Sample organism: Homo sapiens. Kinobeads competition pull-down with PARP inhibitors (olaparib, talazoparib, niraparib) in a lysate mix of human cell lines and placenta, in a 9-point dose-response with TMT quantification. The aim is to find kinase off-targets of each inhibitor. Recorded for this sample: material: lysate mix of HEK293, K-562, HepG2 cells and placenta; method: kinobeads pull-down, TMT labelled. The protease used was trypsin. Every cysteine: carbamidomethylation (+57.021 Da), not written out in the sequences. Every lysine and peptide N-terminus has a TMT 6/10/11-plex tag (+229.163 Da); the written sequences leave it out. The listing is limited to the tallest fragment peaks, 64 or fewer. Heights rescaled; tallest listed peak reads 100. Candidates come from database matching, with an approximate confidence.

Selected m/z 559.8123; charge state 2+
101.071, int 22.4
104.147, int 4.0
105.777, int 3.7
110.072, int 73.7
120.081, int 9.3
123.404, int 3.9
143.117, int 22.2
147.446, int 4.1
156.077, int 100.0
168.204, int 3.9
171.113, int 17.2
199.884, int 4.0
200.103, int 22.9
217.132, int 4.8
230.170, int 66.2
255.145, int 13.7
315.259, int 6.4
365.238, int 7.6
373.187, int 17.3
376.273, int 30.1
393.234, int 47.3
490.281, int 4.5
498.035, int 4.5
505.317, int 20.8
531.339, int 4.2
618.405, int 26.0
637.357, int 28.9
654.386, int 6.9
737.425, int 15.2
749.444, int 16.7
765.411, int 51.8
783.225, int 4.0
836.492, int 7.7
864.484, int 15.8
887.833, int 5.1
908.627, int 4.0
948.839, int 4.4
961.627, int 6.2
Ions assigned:
| m/z | ion |
|---|---|
| 156.077 | y1 +H |
| 255.145 | y2 +V |
| 393.234 | b1 +Y |
| 490.281 | b2 +P |
| 637.357 | b3 +F |
| 765.411 | b4 +Q |
| 864.484 | b5 +V |
| 365.238 | a1 |
| 836.492 | a5 |
| 373.187 | int(PFQ) |
| 101.071 | imm(Q) |
| 110.072 | imm(H) |
| 120.081 | imm(F) |
| 230.170 | cleaved tag |
Rank 1: YPFQVVH
Certainty: very strong, 99%
Mods: only the fixed ones
Error: -2.0 ppm
Share of listed intensity explained: 66%
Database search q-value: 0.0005
Termini: one end was not made by the enzyme